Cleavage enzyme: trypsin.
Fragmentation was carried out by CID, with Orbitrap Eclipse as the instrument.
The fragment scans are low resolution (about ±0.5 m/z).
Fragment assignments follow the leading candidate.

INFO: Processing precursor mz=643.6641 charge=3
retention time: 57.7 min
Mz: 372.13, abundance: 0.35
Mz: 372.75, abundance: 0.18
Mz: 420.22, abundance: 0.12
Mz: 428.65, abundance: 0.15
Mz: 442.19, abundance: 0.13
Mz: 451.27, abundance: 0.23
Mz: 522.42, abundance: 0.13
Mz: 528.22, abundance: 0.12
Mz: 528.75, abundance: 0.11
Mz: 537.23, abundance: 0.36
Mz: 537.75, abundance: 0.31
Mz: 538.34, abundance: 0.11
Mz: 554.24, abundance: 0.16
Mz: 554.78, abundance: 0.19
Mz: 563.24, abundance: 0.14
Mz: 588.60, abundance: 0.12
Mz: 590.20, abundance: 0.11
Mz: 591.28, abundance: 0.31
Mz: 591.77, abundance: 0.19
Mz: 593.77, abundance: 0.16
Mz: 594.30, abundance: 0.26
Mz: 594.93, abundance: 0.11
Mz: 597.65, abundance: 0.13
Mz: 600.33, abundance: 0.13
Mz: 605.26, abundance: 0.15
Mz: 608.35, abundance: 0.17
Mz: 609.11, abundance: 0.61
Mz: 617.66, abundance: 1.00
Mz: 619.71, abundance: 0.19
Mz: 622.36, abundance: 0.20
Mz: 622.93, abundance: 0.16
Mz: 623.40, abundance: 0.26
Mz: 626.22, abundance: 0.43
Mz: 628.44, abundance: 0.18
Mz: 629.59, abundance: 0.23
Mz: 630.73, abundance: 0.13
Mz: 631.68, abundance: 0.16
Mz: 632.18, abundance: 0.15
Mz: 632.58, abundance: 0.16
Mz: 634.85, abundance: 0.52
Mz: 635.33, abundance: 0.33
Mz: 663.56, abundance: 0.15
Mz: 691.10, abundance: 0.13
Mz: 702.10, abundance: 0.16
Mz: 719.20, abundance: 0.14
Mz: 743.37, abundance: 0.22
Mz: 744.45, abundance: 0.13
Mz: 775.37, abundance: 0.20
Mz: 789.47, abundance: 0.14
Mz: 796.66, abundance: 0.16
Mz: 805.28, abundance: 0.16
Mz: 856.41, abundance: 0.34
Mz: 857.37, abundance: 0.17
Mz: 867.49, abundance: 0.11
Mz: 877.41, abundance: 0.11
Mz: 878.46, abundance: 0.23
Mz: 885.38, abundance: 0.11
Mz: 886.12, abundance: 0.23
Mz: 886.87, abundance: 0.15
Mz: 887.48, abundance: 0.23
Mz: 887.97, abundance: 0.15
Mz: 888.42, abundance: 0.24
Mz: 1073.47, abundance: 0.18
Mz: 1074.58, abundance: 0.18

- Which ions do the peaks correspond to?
  590.20 (y4); 1073.47 (y9); 537.23 (y9 2+); 593.77 (y10 2+ +L); 442.19 (b1 +[TMTpro]-H); 628.44 (b3 +AD); 743.37 (b4 +D); 372.13 (b4 2+); 856.41 (b5 +L); 563.24 (b8 2+ +PTA); 600.33 (a3); 857.37 (b5 isotope)

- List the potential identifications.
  {"[TMTpro]-HADDLPTALTHYDR": "99%"}

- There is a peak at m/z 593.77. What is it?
  At m/z 593.77 the ion is y10 2+, which denotes the last 10 residues (LPTALTHYDR), charge 2+.

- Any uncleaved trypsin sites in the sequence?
  None.